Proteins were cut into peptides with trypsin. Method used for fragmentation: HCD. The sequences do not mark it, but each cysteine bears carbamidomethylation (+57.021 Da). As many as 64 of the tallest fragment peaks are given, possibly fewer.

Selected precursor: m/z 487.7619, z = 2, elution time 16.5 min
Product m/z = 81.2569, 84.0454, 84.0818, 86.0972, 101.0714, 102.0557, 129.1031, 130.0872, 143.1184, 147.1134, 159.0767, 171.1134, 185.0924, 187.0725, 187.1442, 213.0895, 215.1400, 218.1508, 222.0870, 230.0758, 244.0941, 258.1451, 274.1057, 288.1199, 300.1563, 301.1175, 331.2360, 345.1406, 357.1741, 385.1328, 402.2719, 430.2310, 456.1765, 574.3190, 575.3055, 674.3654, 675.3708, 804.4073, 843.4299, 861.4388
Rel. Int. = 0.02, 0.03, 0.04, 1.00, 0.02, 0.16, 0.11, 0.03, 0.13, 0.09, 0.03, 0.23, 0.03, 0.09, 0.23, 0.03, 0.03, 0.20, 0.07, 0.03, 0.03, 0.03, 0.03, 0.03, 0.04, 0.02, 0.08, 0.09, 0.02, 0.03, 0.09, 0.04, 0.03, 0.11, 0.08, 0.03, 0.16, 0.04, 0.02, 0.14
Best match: LGETGDALAK
Estimated confidence: 50%
Not ruled out: LGETGDAIAK (50%)
These differ only by I and L, which have the same mass.
Precursor neutral mass: 973.509 Da
Peak identities, assuming the first: {"imm. E-18": 84.0454, "imm. K-17": 84.0818, "imm. L/I": 86.0972, "imm. E": 102.0557, "y1-18": 129.1031, "y1-17": 130.0872, "a2": 143.1184, "y1": 147.1134, "int(TG)": 159.0767, "b2": 171.1134, "int(GE)": 187.0725, "y2": 218.1508, "int(GDA)": 244.0941, "int(TGD)": 274.1057, "int(GET)": 288.1199, "b3": 300.1563, "y3": 331.2360, "int(GETG)": 345.1406, "y4": 402.2719, "y6": 574.3190, "y7": 675.3708, "y8": 804.4073, "y9-18": 843.4299, "y9": 861.4388}